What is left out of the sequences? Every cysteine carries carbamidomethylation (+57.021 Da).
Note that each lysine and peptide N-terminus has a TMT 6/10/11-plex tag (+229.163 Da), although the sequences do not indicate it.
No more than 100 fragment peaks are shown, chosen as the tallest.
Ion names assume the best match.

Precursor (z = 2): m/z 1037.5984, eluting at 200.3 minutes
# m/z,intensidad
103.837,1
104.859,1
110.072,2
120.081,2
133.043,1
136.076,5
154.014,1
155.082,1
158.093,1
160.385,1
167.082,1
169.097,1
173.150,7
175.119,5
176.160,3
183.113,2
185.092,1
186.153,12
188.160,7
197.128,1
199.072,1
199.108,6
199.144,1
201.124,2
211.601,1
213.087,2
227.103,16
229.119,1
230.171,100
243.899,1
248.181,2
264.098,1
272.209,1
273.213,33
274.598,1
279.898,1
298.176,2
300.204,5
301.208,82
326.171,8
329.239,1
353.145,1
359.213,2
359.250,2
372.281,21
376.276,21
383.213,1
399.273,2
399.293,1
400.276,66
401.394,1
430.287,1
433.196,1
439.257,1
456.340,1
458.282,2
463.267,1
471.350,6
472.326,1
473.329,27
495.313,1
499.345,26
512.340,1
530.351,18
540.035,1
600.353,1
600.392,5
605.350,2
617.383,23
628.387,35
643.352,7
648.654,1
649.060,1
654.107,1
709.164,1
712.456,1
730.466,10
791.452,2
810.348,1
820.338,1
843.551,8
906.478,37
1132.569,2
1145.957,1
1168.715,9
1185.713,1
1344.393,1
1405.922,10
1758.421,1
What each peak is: Y immonium (136.08), internal-GP (155.08), internal-LS-H2O (183.11), internal-DP-CO (185.09), internal-PE-CO (199.11), internal-VV (199.14), internal-LS (201.12), internal-DP (213.09), internal-PE (227.10), internal-VE (229.12), intact tag (230.17), a1 (273.21), b1 (301.21), internal-PEV (326.17), y1-NH3 (359.25), a2 (372.28), y1 (376.28), b2 (400.28), internal-PEVL (439.26), a3 (471.35), y2 (473.33), b3 (499.35), y3-H2O (512.34), y3 (530.35), y4-NH3 (600.35), a4 (600.39), y4 (617.38), b4 (628.39), y5-H2O (712.46), y5 (730.47), b5 (791.45), y6 (843.55), b6 (906.48), b8 (1132.57), y9 (1168.72)
Proposed peptides: {"AVVEYDPEVLLSGPK": "99%"}
Elemental formula: C90[13C]8H158N18[15N]2O28
Calculated monoisotopic mass: 2073.1764 Da
Precursor error: +2.8 ppm
Bonds covered: 13 of 14
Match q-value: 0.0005

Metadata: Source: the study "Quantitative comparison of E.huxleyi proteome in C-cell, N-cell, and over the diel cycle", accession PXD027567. The analysed material came from Emiliania huxleyi. The digesting enzyme was trypsin. Peptides were fragmented with HCD and the spectra were recorded on Q Exactive HF.